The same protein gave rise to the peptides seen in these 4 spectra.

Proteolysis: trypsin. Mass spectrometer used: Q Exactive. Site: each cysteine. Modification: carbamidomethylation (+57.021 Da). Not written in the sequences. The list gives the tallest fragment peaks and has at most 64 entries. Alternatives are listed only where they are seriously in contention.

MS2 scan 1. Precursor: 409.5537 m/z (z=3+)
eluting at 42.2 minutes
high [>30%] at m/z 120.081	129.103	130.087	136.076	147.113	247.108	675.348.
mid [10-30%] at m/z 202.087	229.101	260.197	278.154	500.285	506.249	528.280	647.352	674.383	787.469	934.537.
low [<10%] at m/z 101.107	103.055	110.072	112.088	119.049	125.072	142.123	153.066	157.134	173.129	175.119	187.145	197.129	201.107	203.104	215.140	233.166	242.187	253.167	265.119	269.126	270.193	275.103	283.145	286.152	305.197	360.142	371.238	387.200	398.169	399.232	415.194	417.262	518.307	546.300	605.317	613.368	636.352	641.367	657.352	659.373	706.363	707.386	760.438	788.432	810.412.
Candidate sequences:
1. EYFLREELK (prob. 99%)
Peak labels: y1+ = 147.11 | y2+ = 260.20 | y5+ = 674.38 | y6+ = 787.47 | y7+ = 934.54 | y1-H2O+ = 129.10 | y1-NH3+ = 130.09 | y2-H2O+ = 242.19 | y5-NH3+ = 657.35 | b2-H2O+ = 275.10 | a2+ = 265.12 | int(LR) = 270.19 | int(RE) = 286.15 | int(REE) = 415.19 | int(FLR) = 417.26 | int(LREE) = 528.28 | imm(K) = 101.11 | imm(R-NH3) = 112.09 | imm(F) = 120.08 | imm(Y) = 136.08

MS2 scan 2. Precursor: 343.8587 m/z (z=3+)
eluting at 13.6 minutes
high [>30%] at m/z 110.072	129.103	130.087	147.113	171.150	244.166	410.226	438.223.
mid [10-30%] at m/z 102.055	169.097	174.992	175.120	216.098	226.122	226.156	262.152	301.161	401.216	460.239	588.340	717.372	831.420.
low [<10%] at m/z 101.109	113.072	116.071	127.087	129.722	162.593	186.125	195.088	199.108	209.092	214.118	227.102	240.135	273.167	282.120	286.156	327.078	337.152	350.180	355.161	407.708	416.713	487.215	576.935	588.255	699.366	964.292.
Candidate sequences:
1. VVNEKDTPK (prob. 99%)
Peak labels: y1+ = 147.11 | y2+ = 244.17 | y4+ = 460.24 | y5+ = 588.34 | y6+ = 717.37 | y7+ = 831.42 | y1-H2O+ = 129.10 | y1-NH3+ = 130.09 | y2-H2O+ = 226.16 | y5-NH3++ = 286.16 | y6-H2O+ = 699.37 | y7-NH3++ = 407.71 | a2+ = 171.15 | int(NEKD) = 487.22 | imm(K) = 101.11 | imm(E) = 102.06

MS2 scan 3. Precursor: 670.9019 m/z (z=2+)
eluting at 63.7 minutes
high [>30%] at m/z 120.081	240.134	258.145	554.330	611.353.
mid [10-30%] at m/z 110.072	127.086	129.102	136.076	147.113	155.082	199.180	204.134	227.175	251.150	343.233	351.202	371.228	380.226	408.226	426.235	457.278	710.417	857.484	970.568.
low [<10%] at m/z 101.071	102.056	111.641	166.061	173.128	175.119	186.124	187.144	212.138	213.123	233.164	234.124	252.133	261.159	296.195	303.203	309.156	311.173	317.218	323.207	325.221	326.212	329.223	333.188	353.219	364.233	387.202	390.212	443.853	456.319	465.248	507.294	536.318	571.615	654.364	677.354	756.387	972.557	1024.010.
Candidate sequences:
1. GSIILFVGPPGVGK (prob. 99%)
Peak labels: y1+ = 147.11 | y2+ = 204.13 | y3+ = 303.20 | y5+ = 457.28 | y6+ = 554.33 | y7+ = 611.35 | y8+ = 710.42 | y9+ = 857.48 | y10+ = 970.57 | b3+ = 258.15 | b4+ = 371.23 | y1-H2O+ = 129.10 | y2-H2O+ = 186.12 | b3-H2O+ = 240.13 | b4-H2O+ = 353.22 | a4+ = 343.23 | int(GP-CO) = 127.09 | int(GP) = 155.08 | int(II-CO) = 199.18 | int(II) = 227.18 | int(LF-CO) = 233.16 | int(GPP) = 252.13 | int(LF) = 261.16 | int(GPPG) = 309.16 | int(PGVG) = 311.17 | int(VGPP) = 351.20 | int(PPGVG) = 408.23 | imm(F) = 120.08
Further peaks fit a co-eluting peptide: IHLFMGGIGPDGHIAFNEPGSSLASR, 4+, precursor 670.84. Ions: y1+ = 175.12 | b2+ = 251.15 | y3+ = 333.19 | b3+ = 364.23 | y7+ = 677.35 | b7+ = 756.39

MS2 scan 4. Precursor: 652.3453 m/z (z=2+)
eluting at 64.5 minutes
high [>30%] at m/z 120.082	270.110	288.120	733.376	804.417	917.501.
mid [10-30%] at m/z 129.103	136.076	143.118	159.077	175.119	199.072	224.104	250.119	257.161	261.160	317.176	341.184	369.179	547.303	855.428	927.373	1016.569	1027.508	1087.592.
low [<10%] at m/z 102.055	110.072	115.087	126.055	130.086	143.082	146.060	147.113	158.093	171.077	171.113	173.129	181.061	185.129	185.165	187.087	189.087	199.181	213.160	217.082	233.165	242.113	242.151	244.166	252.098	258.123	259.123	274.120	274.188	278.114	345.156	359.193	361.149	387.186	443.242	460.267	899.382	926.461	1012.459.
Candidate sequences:
1. ESAVIAWSWVR (prob. 99%)
Peak labels: y1+ = 175.12 | y2+ = 274.19 | y3+ = 460.27 | y4+ = 547.30 | y5+ = 733.38 | y6+ = 804.42 | y7+ = 917.50 | y8+ = 1016.57 | b2+ = 217.08 | b3+ = 288.12 | b4+ = 387.19 | y1-NH3+ = 158.09 | y2-NH3+ = 257.16 | y3-NH3+ = 443.24 | b2-H2O+ = 199.07 | b3-H2O+ = 270.11 | b4-H2O+ = 369.18 | a1+ = 102.06 | a2+ = 189.09 | a4+ = 359.19 | int(AV-CO) = 143.12 | int(SA) = 159.08 | int(AV) = 171.11 | int(IA) = 185.13 | int(VI-CO) = 185.17 | int(VI) = 213.16 | int(AW) = 258.12 | int(WS) = 274.12 | int(AWS) = 345.16

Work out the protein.
Lon protease (lon, A0A0B7GSF2, Treponema phagedenis).

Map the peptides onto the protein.
VVNEKDTPK (38-46), EYFLREELK (282-290), GSIILFVGPPGVGK (405-418), ESAVIAWSWVR (695-705).

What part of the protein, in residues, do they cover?
Of 839 residues, they cover 43 (5%).